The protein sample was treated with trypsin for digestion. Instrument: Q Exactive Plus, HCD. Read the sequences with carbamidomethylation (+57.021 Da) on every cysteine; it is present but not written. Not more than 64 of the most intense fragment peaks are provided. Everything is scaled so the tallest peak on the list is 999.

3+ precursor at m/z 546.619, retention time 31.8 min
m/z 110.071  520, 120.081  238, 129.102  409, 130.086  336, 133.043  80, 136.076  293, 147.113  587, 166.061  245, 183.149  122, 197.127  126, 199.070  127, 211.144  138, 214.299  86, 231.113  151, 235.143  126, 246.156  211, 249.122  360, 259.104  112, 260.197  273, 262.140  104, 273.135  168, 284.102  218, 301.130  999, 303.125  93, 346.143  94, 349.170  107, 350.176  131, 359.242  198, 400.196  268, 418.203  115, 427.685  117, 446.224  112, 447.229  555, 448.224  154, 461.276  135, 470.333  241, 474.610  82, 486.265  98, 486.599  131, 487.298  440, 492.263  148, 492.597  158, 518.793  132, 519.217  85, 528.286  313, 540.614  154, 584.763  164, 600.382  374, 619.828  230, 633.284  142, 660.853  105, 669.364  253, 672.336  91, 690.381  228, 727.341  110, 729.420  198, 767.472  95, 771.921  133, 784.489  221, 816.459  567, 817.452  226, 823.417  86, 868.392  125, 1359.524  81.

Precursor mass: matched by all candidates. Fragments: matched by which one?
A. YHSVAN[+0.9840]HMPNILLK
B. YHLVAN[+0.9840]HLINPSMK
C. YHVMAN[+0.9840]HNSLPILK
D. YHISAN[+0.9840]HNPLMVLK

C, namely YHVMAN[+0.9840]HNSLPILK.

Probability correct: 0.98
Peak assignments: b2 (301.130); y1 (147.113); imm H (110.071); y1-18 (129.102); y1-17 (130.086); imm Y (136.076); y2 (260.197); b3 (400.196); y12^2 (669.364); y4 (470.333); y11^2 (619.828); y7 (784.489); a2 (273.135); b10^2 (584.763); y13^3 isotope (492.597); precursor-18^3 (540.614); y13^3 (492.263); b11^2 (633.284); int. LP (211.144); y8^2 (461.276); y9^2 (518.793); int. LP-28 (183.149); b7^2 (427.685); y12-17^2 (660.853); y7-17 (767.472); b9-18^2 (519.217)